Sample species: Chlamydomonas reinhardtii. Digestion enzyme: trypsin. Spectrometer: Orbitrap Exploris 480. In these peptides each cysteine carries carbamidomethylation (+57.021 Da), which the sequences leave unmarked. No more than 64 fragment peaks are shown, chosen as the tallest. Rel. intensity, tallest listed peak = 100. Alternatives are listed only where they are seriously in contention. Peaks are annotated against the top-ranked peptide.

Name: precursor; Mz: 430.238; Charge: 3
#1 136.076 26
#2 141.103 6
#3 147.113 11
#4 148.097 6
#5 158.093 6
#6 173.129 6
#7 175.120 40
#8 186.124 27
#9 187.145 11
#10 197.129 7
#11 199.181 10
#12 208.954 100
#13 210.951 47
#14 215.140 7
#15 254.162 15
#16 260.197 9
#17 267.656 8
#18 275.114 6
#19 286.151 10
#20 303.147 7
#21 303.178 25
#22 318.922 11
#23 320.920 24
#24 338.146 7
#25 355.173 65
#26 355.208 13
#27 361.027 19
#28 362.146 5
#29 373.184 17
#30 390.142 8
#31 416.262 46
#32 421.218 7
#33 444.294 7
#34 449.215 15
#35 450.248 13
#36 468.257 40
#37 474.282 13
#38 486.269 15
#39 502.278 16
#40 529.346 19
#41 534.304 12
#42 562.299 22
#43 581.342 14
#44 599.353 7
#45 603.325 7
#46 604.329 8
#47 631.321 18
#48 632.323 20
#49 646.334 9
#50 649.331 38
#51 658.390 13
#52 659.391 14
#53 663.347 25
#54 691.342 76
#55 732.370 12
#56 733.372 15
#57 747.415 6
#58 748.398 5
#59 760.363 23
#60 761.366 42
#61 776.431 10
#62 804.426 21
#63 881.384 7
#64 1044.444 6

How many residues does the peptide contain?
Peptide length = 10 residues.

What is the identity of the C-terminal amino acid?
Arginine, i.e. R.

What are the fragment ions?
175.12 is y_1, 303.18 is y_2, 416.26 is y_3, 529.35 is y_4, 658.39 is y_5, 254.16 is b_2, 355.21 is b_3, 502.28 is b_4, 631.32 is b_5, 760.36 is b_6, 158.09 is y_1-NH3, 286.15 is y_2-NH3, 474.28 is a_4, 603.33 is a_5, 732.37 is a_6

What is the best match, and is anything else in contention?
RPTFEEIIQR
Posterior probability: 99%
Alternatives: none

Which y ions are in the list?
y1, y2, y3, y4 and y5.